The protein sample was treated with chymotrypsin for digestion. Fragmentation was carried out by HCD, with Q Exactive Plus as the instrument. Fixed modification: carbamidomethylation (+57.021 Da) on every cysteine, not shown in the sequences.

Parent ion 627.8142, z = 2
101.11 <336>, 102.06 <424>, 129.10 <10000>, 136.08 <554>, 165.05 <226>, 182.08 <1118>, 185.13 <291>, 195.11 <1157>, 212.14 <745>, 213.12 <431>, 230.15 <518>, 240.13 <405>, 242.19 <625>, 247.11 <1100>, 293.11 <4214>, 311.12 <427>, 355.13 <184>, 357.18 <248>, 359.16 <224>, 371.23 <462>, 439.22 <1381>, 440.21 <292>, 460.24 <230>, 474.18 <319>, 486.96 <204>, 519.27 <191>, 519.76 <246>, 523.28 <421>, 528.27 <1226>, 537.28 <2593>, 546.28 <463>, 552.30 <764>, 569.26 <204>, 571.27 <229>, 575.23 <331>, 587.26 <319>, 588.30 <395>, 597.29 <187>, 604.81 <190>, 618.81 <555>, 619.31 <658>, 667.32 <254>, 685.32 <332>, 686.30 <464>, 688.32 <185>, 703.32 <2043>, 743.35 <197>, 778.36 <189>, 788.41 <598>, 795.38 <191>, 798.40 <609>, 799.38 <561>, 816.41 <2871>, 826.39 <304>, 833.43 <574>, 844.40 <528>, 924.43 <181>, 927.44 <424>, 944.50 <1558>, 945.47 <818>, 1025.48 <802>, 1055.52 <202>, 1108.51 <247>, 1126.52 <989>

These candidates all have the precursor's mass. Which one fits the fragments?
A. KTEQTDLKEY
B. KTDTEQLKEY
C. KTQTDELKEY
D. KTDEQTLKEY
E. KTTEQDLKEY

Option E, KTTEQDLKEY. b and y ions matched to peaks: 13 for A, 11 for B, 11 for C, 11 for D and 16 for E.

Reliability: confident
Ions assigned: 182.08 -> y1, 311.12 -> y2, 439.22 -> y3, 552.30 -> y4, 667.32 -> y5, 795.38 -> y6, 924.43 -> y7, 1025.48 -> y8, 1126.52 -> y9, 230.15 -> b2, 460.24 -> b4, 588.30 -> b5, 703.32 -> b6, 816.41 -> b7, 944.50 -> b8, 537.28 -> b9++, 293.11 -> y2-H2O, 778.36 -> y6-NH3, 1108.51 -> y9-H2O, 212.14 -> b2-H2O, 213.12 -> b2-NH3, 571.27 -> b5-NH3, 685.32 -> b6-H2O, 686.30 -> b6-NH3, 798.40 -> b7-H2O, 799.38 -> b7-NH3, 1055.52 -> b9-H2O, 528.27 -> b9-H2O++, 101.11 -> a1, 788.41 -> a7, 618.81 -> precursor-H2O++, 619.31 -> precursor-NH3++, 242.19 -> internal-LK, 357.18 -> internal-QDL, 359.16 -> internal-TEQ, 371.23 -> internal-LKE, 474.18 -> internal-TEQD, 102.06 -> immonium E, 136.08 -> immonium Y